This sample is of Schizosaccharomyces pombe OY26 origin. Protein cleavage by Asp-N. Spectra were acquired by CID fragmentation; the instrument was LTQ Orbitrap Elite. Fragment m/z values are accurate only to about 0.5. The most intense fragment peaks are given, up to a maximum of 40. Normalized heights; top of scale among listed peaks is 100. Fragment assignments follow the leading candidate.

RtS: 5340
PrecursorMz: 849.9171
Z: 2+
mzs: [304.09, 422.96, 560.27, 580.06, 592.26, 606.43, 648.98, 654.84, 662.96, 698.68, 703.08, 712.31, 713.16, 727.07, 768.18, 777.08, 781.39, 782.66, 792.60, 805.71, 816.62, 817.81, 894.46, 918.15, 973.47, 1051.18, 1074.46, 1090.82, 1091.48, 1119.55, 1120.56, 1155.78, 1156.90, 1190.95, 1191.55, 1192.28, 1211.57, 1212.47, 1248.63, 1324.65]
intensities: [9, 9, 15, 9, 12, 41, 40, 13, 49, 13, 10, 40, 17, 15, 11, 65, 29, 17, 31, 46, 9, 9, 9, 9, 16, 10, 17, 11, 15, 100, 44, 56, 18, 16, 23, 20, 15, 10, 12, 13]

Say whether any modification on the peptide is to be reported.
Nope.

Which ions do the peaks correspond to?
781.39 [y7], 894.46 [y8 +I], 1119.55 [y10 +PQ], 560.27 [y10(2+)], 1248.63 [y11 +E], 698.68 [y12(2+) +F], 727.07 [y13(2+) +G], 792.60 [y14(2+) +M], 304.09 [b3 +DMG], 580.06 [b5 +FE], 1074.46 [b9], 1211.57 [b10 +H], 606.43 [b10(2+)], 1324.65 [b11 +I], 662.96 [b11(2+)], 712.31 [b12(2+) +V], 777.08 [b13(2+) +E], 805.71 [b14(2+) +G], 1120.56 [y10 isotope], 1212.47 [b10 isotope]

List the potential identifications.
1. DMGFEPQIRHIVEGA | 99%